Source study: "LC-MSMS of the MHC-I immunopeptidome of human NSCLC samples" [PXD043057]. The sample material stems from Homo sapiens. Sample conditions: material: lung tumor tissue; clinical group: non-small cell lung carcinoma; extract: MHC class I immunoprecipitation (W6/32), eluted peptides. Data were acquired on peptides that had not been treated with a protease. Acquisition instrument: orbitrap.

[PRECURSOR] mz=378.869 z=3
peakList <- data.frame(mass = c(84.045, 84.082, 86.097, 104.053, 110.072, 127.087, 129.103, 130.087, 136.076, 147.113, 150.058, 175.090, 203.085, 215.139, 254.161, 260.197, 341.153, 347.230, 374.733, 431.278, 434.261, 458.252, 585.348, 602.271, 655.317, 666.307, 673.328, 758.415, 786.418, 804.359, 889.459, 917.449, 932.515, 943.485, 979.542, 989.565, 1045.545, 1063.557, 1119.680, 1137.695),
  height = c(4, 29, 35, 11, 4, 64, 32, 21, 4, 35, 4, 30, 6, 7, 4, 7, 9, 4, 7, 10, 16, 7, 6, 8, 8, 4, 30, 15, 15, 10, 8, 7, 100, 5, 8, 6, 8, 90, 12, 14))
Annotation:
- 147.113: y1+ +K
- 260.197: y2+ +L
- 347.230: y3+ +S
- 434.261: y4+ +S
- 932.515: y8+
- 1063.557: y9+ +M
- 203.085: b2+ +AM
- 602.271: b5+ +NRE
- 129.103: y1-H2O+
- 130.087: y1-NH3+
- 458.252: y8-NH3++
- 1045.545: y9-H2O+
- 175.090: a2+
- 84.045: imm(E-H2O)
- 84.082: imm(K-NH3)
- 86.097: imm(L/I)
- 104.053: imm(M)
Possible peptides: {"AMNREVSSLK": "99%"}
Mods: none
Elemental formula: C46H83N15O16S
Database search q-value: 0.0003
Protein: Myosin-9 (MYH9, P35579)
Location: 1909-1918
Species: Homo sapiens
Precursor neutral mass: 1133.585 Da
Order not fixed by the main ion series: N3-E5